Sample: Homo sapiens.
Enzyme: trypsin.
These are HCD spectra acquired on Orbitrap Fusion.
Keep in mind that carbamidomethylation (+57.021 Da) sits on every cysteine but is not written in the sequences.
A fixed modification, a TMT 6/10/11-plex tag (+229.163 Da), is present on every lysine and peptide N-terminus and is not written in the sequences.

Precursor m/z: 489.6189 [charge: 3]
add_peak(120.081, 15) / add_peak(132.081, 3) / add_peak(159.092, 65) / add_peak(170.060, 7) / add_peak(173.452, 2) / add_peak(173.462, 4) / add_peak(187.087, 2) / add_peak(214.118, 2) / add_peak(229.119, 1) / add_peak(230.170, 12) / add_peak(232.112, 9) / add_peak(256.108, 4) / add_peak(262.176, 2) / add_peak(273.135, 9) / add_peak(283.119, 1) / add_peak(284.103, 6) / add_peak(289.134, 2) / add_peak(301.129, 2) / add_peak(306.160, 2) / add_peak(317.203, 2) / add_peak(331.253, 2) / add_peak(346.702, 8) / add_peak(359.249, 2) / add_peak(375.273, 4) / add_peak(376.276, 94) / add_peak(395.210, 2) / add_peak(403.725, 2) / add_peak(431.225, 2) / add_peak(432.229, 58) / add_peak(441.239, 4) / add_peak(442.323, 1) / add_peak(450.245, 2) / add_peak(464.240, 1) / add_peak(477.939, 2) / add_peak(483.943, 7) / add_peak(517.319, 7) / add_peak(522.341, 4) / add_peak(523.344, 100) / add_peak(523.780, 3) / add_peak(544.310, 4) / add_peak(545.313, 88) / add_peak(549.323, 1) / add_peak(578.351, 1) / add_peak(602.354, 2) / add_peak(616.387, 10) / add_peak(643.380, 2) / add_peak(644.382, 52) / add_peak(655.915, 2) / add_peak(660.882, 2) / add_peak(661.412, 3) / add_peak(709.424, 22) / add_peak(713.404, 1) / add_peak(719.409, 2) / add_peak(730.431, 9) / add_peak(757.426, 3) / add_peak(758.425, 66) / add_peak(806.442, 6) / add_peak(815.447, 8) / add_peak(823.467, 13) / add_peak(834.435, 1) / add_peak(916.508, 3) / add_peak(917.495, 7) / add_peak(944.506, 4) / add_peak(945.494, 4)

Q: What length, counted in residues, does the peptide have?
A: Length: 8 residues.

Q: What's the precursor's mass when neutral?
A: Neutral mass = 3 × (m/z − 1.00728) = 1465.835 Da.

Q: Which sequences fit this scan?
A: SDLVNWFK
Certainty: 99%

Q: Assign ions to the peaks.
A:
m/z 120.081: immonium F
m/z 159.092: immonium W
m/z 214.118: int(VN)
m/z 229.119: int(DL)
m/z 230.170: cleaved tag
m/z 262.176: y2^2+
m/z 273.135: int(NW-CO)
m/z 301.129: int(NW)
m/z 317.203: b1
m/z 346.702: y3-NH3^2+
m/z 359.249: y1-NH3
m/z 376.276: y1
m/z 403.725: y4-NH3^2+
m/z 432.229: b2
m/z 483.943: prec-NH3^3+
m/z 517.319: a3
m/z 523.344: y2
m/z 545.313: b3
m/z 616.387: a4
m/z 644.382: b4
m/z 709.424: y3
m/z 730.431: a5
m/z 758.425: b5
m/z 806.442: y4-NH3
m/z 823.467: y4
m/z 916.508: a6
m/z 944.506: b6

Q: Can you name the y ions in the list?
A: y1, y2, y3 and y4.

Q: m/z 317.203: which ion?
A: The peak at m/z 317.203 is assigned to b1, which represents the first residue (S), charge 1+.

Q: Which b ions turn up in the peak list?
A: b1, b2, b3, b4, b5 and b6.